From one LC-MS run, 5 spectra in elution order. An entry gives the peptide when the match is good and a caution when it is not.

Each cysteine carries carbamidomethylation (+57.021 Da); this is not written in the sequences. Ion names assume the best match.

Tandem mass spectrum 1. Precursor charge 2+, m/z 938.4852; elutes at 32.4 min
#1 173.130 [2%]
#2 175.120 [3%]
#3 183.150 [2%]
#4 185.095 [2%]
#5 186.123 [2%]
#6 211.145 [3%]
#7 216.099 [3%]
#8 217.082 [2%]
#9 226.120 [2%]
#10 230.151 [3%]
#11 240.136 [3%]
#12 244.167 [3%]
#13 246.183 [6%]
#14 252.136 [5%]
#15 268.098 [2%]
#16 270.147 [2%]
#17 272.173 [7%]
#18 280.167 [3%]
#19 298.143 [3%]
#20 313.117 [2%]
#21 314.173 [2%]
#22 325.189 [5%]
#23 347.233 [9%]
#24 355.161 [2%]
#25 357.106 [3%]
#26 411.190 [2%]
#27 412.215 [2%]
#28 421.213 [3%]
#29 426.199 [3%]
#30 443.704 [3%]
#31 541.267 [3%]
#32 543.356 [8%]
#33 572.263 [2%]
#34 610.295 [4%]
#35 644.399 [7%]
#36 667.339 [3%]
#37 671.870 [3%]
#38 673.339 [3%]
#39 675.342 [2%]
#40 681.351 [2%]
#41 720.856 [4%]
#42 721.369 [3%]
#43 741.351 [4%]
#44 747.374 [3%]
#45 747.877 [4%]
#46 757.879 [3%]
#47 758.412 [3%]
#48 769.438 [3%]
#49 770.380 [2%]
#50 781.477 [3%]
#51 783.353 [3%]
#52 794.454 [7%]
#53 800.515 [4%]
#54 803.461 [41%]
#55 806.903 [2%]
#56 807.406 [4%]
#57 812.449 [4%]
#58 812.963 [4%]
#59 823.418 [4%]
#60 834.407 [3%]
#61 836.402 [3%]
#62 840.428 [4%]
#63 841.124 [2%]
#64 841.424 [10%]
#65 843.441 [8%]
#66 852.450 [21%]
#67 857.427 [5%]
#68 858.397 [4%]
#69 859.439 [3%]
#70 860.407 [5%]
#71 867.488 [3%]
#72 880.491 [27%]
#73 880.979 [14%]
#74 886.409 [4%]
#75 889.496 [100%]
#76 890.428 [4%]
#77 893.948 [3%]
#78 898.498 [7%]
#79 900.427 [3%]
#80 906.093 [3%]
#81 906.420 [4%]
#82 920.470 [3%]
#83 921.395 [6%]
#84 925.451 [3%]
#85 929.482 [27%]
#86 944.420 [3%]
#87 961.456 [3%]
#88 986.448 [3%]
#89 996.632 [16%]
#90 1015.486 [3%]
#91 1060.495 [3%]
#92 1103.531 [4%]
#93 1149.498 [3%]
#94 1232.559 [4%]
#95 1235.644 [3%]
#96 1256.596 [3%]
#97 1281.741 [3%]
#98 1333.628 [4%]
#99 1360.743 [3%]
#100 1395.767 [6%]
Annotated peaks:
183.150 → int. PL-CO
211.145 → int. PL
217.082 → int. SE
246.183 → y(2)
252.136 → b(3)-H2O
270.147 → b(3)
325.189 → int. PLN
347.233 → y(3)
541.267 → int. PLNSE
543.356 → y(5)
644.399 → y(6)
681.351 → y(12)-H2O++
747.374 → y(13)++
747.877 → y(13)++ M+1
800.515 → y(7)
803.461 → y(15)-H3PO4++
806.903 → b(15)-H2O++
807.406 → b(15)-H2O++ M+1
843.441 → y(15)-H2O++
852.450 → y(15)++
889.496 → precursor-H3PO4++
893.948 → y(16)-H2O++
929.482 → precursor-H2O++
996.632 → y(9)
1232.559 → b(11)
1235.644 → b(12)-H3PO4
1281.741 → y(12)-H3PO4
1333.628 → b(12)
1395.767 → y(13)-H3PO4
Likeliest peptide: ATPLNSES(+79.97)PVRTPVTVK, probability 60% / ATPLNS(+79.97)ESPVRTPVTVK, probability 40%
Localization is not certain.
Protein match: C2 domain-containing protein 2 (C2cd2, E9Q3C1)
Protein positions: 429-445

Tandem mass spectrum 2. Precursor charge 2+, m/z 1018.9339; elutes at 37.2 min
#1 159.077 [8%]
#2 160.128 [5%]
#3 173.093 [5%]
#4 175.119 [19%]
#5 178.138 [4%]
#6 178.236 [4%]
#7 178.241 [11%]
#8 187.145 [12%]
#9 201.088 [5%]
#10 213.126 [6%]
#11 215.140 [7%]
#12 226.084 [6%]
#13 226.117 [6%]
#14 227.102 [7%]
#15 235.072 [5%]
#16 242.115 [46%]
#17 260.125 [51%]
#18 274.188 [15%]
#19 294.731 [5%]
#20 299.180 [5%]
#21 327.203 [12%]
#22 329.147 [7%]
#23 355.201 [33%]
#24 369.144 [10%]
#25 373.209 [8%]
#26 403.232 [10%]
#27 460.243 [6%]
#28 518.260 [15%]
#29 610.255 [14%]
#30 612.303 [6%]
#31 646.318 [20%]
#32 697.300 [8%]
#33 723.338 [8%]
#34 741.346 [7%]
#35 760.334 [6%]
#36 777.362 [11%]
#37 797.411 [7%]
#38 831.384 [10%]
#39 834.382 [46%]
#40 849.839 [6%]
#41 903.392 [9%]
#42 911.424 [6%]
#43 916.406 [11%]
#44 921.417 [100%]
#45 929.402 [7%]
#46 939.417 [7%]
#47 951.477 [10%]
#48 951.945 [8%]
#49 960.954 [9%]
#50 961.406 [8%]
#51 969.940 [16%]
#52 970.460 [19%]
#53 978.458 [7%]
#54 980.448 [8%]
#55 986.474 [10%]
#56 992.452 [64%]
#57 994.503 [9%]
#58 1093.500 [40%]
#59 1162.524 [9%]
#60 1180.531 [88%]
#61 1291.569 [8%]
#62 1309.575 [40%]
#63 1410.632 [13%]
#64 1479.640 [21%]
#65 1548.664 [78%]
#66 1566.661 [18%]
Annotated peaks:
159.077 → b(2)
173.093 → int. AT
175.119 → y(1)
187.145 → int. TL-CO
215.140 → int. TL
242.115 → b(3)-H2O
260.125 → b(3)
274.188 → y(2)
355.201 → b(4)-H2O
373.209 → b(4)
403.232 → y(3)
460.243 → b(5)
518.260 → y(4)
646.318 → y(5)
697.300 → y(13)-NH3++
760.334 → y(6)-NH3
777.362 → y(6)
834.382 → y(7)
921.417 → y(8)
969.940 → precursor-H3PO4++
992.452 → y(9)
1093.500 → y(10)
1162.524 → b(13)-H3PO4
1180.531 → y(11)
1291.569 → y(12)-H2O
1309.575 → y(12)
1410.632 → y(13)
1479.640 → y(14)-H3PO4
Likeliest peptide: SATLSS(+79.97)TESTASGMQDEVR, probability 95%
Chemical formula: C76H130N23O38PS
Error: +6.2 ppm
Intensity explained: 66%
Protein match: A-kinase anchor protein 12 (Akap12, Q9WTQ5)
Protein positions: 626-644

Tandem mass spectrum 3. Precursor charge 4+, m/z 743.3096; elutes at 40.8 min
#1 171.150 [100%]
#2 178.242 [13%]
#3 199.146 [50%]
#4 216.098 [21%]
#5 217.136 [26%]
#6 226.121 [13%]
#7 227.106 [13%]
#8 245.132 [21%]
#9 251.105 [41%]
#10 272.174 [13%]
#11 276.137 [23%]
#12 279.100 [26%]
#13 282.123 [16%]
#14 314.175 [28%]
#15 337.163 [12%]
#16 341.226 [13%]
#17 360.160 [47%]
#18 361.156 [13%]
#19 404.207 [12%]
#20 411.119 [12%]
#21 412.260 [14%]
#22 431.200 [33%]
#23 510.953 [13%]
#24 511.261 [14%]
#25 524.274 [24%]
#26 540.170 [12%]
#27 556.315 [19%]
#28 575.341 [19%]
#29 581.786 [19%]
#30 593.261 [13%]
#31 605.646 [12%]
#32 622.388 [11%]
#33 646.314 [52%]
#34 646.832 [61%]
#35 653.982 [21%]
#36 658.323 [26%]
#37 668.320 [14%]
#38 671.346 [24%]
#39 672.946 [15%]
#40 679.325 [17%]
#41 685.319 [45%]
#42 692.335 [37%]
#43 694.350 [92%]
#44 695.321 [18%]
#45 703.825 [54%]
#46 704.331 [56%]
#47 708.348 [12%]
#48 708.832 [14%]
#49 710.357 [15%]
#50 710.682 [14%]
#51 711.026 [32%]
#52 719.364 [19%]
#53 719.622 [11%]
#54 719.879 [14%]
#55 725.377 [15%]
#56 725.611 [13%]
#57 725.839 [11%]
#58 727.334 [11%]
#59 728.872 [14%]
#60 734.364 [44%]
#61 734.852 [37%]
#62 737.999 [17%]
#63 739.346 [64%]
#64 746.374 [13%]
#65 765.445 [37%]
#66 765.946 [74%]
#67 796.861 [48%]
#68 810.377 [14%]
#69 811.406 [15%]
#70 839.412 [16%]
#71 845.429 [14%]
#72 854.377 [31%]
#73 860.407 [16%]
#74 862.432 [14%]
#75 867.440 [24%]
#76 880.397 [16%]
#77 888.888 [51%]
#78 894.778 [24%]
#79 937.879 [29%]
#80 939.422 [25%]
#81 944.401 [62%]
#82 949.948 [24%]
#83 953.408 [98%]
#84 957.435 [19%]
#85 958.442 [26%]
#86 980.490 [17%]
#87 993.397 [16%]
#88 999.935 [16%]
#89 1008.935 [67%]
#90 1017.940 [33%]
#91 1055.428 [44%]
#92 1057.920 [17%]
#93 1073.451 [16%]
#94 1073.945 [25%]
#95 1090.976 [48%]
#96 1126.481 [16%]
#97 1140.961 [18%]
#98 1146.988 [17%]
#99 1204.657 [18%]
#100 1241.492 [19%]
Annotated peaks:
171.150 → a(2)
199.146 → b(2)
314.175 → b(3)
412.260 → y(4)
431.200 → y(12)+++
524.274 → y(10)++
556.315 → y(6)
581.786 → y(11)++
646.314 → y(12)++
671.346 → y(7)
692.335 → b(6)
695.321 → y(13)-NH3++
703.825 → y(13)++
704.331 → y(13)++ M+1
739.346 → y(14)++
796.861 → y(15)++
811.406 → a(7)
839.412 → b(7)
854.377 → y(16)++
867.440 → y(9)-NH3
888.888 → y(17)-H3PO4++
937.879 → y(17)++
953.408 → y(18)-H3PO4++
993.397 → y(18)-H2O++
1057.920 → y(19)-NH3++
1090.976 → y(20)-H3PO4++
Likeliest peptide: VVDYSQFQES(+79.97)DDADEDYGRDSGPPAK, probability 90%
Chemical formula: C122H177N32O53P
Error: +7.3 ppm
Intensity explained: 37%
Protein match: Nuclear ubiquitous casein and cyclin-dependent kinase substrate 1 (Nucks1, Q80XU3)
Protein positions: 10-35

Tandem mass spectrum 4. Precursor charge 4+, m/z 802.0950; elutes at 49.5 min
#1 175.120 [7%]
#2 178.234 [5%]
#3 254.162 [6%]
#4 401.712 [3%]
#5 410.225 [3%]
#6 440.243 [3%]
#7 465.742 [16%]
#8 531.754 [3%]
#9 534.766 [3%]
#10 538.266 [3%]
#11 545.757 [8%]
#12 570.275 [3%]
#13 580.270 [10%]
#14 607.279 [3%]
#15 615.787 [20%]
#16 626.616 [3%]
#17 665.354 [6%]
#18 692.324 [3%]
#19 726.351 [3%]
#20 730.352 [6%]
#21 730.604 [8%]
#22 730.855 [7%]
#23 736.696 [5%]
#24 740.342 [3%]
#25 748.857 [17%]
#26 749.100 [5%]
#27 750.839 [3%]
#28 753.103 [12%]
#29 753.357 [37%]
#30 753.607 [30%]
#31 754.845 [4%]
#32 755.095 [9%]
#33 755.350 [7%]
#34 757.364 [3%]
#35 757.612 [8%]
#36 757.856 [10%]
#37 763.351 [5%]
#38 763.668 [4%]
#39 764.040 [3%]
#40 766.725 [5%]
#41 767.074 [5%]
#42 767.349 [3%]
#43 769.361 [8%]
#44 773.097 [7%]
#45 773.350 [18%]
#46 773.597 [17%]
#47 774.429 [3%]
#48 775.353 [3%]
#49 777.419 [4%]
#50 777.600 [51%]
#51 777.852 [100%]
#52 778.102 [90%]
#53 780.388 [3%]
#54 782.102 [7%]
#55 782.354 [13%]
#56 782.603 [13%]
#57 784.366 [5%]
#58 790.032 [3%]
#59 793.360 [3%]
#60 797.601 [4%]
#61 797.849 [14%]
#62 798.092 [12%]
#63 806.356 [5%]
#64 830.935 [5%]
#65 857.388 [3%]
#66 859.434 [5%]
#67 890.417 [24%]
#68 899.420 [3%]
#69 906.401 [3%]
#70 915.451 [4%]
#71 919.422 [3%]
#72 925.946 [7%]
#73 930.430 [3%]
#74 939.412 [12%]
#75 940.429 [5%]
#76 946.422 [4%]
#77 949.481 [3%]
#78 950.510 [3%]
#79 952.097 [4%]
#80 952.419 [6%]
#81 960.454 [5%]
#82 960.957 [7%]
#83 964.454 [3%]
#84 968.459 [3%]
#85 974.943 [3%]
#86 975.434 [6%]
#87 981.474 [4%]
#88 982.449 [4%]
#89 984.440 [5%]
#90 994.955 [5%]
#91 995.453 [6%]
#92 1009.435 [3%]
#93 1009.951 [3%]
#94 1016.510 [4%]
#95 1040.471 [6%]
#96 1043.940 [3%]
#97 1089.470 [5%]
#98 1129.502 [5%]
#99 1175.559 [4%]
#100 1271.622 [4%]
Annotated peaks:
175.120 → y(1)
254.162 → b(2)
401.712 → b(6)++
440.243 → b(3)
465.742 → b(7)++
538.266 → y(4)
545.757 → b(8)++
580.270 → b(9)-H3PO4++
615.787 → b(10)-H3PO4++
626.616 → y(16)+++
665.354 → b(5)
692.324 → y(12)-H3PO4++
777.600 → precursor-H3PO4++++
777.852 → precursor-H3PO4++++ M+1
778.102 → precursor-H3PO4++++ M+2
797.849 → y(13)++
890.417 → y(16)-H3PO4++
925.946 → y(17)-H3PO4++
939.412 → y(16)++
1009.435 → y(18)-H3PO4++
Likeliest peptide: RPWPQHQCS(+79.97)APADLGYEGRVDS(+79.97)FTDR, probability 90% / RPWPQHQCS(+79.97)APADLGYEGRVDSFT(+79.97)DR, probability 5%
Localization is not certain.
Chemical formula: C131H195N41O48P2S
Error: +7.3 ppm
Intensity explained: 45%
Protein match: Protein phosphatase 1E (Ppm1e, Q80TL0)
Protein positions: 524-549

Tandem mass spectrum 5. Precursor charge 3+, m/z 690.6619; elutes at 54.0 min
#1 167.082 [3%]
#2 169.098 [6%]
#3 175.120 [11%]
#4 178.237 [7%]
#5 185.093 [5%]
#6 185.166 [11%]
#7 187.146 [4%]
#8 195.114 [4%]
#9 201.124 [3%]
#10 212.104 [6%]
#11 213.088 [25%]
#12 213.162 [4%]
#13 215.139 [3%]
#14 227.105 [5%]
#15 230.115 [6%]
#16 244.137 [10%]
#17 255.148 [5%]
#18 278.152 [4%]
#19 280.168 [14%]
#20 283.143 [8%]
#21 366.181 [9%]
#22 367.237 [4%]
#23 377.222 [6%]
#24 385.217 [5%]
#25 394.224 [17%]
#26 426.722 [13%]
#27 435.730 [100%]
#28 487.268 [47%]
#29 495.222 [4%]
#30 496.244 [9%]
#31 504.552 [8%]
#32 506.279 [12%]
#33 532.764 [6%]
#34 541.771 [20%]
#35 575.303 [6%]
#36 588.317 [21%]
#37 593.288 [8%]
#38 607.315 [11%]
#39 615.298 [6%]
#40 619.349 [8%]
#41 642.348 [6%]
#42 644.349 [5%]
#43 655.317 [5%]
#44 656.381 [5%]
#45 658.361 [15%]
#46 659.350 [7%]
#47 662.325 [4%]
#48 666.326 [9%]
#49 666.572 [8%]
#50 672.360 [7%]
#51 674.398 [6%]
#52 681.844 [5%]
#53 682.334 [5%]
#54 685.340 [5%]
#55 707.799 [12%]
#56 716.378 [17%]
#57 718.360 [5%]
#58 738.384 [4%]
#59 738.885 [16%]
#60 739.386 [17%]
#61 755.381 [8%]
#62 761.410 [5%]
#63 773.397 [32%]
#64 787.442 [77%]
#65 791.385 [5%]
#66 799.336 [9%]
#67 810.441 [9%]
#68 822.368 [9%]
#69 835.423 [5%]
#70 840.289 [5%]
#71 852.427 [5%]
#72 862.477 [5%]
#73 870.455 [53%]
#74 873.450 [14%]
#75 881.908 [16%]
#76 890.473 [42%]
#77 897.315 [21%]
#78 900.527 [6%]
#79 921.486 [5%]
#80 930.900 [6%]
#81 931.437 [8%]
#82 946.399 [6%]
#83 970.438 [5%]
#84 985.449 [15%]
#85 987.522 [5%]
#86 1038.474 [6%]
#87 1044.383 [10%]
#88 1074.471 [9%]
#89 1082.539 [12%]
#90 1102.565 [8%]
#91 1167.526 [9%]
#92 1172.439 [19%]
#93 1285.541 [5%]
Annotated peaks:
167.082 → int. SP-H2O
175.120 → y(1)
185.093 → int. SP
195.114 → int. PP
201.124 → int. TV
212.104 → int. PGG
213.088 → int. PD
230.115 → int. GAT
244.137 → y(5)++
283.143 → int. PGGA
426.722 → y(10)-H2O++
435.730 → y(10)++
487.268 → y(5)
495.222 → int. PDPGGA
496.244 → b(5)-H3PO4
532.764 → y(12)-H2O++
541.771 → y(12)++
588.317 → y(6)
607.315 → int. PPTVPD
659.350 → y(7)
681.844 → y(15)-NH3++
716.378 → y(8)
738.885 → y(16)++
739.386 → y(16)++ M+1
755.381 → y(9)-H2O
773.397 → y(9)
852.427 → y(10)-H2O
870.455 → y(10)
890.473 → b(9)-H3PO4
970.438 → b(9)-H2O
987.522 → b(10)-H3PO4
1082.539 → y(12)
1102.565 → b(11)-H3PO4
Likeliest peptide: ESPLS(+79.97)PPTVPDPGGATPGSAR, probability 50% / ES(+79.97)PLSPPTVPDPGGATPGSAR, probability 45%
Localization is not certain.
Protein match: Centrosomal protein of 170 kDa protein B (Cep170b, Q80U49)
Protein positions: 977-997

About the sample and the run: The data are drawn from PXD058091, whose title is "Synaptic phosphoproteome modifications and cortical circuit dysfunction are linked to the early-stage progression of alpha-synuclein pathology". The sample was taken from Mus musculus. Conditions of this sample: strain: C57; material: sensorimotor cortex homogenate; treatment: alpha-synuclein preformed fibrils; time: 3 months post-injection; extract: phosphopeptide enrichment (PolyMAC). Enzyme: trypsin. Fragmentation: HCD; instrument: Orbitrap Fusion Lumos.